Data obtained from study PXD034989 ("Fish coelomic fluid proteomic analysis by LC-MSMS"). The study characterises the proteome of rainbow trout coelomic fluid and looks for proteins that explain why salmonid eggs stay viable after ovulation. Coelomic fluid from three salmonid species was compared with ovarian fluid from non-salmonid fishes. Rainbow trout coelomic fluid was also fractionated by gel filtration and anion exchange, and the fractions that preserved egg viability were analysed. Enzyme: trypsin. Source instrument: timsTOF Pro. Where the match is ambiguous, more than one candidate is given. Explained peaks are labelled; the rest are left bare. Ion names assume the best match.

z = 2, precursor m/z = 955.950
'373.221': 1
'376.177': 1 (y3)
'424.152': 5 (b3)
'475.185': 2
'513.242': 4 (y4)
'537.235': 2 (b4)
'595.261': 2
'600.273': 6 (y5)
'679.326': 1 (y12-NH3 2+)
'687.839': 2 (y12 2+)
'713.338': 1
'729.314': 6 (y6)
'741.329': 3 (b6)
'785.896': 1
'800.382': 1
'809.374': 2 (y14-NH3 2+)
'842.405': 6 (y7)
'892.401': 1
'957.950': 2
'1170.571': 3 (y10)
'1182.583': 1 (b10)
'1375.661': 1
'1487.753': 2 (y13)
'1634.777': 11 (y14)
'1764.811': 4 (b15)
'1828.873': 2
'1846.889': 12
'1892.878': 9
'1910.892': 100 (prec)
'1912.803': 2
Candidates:
1. FEM[Oxidation]LGFNTLLESHNDK - 99%
Mods: oxidation on M3 | Elemental formula: C84H127N21O28S | Calculated mass: 1909.8880 Da | Explained intensity: 81% | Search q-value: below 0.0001 | Measured neutral mass: 1909.885 Da